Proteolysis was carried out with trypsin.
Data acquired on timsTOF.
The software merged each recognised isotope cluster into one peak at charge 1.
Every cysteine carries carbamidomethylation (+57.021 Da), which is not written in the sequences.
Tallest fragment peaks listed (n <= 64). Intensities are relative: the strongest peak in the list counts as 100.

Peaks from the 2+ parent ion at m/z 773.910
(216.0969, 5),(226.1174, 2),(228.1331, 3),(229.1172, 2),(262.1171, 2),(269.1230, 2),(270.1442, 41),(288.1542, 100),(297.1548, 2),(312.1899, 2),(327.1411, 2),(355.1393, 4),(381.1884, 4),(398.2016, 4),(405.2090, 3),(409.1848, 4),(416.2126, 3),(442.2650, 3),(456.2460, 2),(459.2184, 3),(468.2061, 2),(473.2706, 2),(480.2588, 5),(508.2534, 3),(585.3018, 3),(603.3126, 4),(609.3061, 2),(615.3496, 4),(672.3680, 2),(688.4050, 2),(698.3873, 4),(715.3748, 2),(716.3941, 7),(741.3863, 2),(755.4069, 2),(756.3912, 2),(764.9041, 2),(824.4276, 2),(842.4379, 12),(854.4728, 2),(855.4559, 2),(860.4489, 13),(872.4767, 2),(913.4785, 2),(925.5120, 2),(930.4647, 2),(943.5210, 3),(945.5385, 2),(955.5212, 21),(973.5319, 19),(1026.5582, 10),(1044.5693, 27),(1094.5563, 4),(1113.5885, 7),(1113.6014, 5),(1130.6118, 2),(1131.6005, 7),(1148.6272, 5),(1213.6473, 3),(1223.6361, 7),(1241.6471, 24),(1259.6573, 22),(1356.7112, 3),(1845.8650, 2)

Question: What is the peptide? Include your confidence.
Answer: {"TPIGSFLGSLASQPAT": 0.99}

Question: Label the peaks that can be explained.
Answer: 288.15 [y3], 270.14 [y3-H2O], 1044.57 [b11], 1241.65 [b13-H2O], 1259.66 [b13], 955.52 [b10-H2O], 973.53 [b10], 860.45 [b9], 842.44 [b9-H2O], 1026.56 [b11-H2O], 716.39 [b7], 1131.60 [b12], 1113.59 [b12-H2O], 216.10 [int SQ], 398.20 [y4-H2O], 698.39 [b7-H2O], 615.35 [int PIGSFL], 603.31 [b6], 1356.71 [b14], 585.30 [b6-H2O], 416.21 [y4], 405.21 [int IGSF], 756.39 [y8-H2O], 755.41 [b8-H2O], 312.19 [b3], 456.25 [b5], 764.90 [parent-H2O^2+], 688.41 [a7], 945.54 [a10], 297.15 [int QPA], 226.12 [int QP]